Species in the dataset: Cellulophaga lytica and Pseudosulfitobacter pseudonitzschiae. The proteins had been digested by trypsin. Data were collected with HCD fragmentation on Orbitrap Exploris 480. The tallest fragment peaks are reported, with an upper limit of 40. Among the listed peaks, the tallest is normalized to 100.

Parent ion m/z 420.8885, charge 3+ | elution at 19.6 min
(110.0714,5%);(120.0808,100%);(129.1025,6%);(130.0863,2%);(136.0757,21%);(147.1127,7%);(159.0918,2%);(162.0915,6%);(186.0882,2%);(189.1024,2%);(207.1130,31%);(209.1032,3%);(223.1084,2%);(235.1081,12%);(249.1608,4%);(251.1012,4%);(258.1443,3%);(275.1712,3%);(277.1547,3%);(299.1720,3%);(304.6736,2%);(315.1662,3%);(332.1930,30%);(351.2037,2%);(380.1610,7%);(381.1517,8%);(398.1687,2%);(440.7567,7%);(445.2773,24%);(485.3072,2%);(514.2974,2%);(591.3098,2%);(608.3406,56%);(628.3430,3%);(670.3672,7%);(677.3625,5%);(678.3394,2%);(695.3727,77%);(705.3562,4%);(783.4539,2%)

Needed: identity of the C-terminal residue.
It is lysine (K).

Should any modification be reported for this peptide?
No reportable modification.

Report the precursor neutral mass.
The m/z less the proton mass (1.00728), all multiplied by 3, is 1259.644 Da.

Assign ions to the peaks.
147.1127	y1 +K
351.2037	y3 +FG
670.3672	y5 +YR
783.4539	y6 +L
440.7567	y7(2+) +P
209.1032	b2 +HA
381.1517	b4 +GD
129.1025	y1-18
130.0863	y1-17
110.0714	immonium H
120.0808	immonium F
136.0757	immonium Y

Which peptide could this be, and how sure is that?
#1 HAGDPLYRFGK [0.99]